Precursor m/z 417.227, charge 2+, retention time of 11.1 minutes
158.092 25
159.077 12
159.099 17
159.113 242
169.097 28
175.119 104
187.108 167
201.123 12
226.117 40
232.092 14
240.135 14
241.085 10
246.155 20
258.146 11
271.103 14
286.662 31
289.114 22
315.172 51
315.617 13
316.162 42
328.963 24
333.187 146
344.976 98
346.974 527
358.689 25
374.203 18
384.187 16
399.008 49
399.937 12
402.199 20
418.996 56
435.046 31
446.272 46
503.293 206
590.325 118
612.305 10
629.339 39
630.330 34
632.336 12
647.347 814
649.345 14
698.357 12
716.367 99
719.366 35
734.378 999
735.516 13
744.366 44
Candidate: VSGSGISAR [0.99]
PTMs: none
Formula: C33H60N12O13
Monoisotopic mass: 832.4403 Da
Backbone bonds with an ion: 8 of 8
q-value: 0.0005
Explained peaks: y8 at 734.378; y7 at 647.347; a2 at 159.113; y5 at 503.293; b2 at 187.108; y3 at 333.187; y6 at 590.325; y1 at 175.119; y8-H2O at 716.367; y4 at 446.272; y3-NH3 at 316.162; b3-H2O at 226.117; y7-H2O at 629.339; y6-H2O++ at 286.662; b2-H2O at 169.097; y1-NH3 at 158.092; y8-H2O++ at 358.689; internal-SGSG at 289.114; y2 at 246.155; internal-SGS at 232.092; internal-SGI-H2O at 240.135; internal-IS at 201.123; internal-SA at 159.077; internal-SGI at 258.146

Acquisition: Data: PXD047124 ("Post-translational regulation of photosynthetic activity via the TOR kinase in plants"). Species: Nicotiana benthamiana. Agroinfiltrated leaves; biotin-labelled proteins enriched on streptavidin beads, or GFP-fusions immunoprecipitated with anti-GFP nanobody beads; on-bead or S-trap trypsin digestion; C18 nanoLC, Q Exactive Plus positive mode, top-10 DDA. Sample details: material: leaf; treatment: biotin labelling; time: 2 h; extract: streptavidin enrichment of biotinylated proteins. The proteins were cleaved with trypsin. Fragmentation was done with HCD.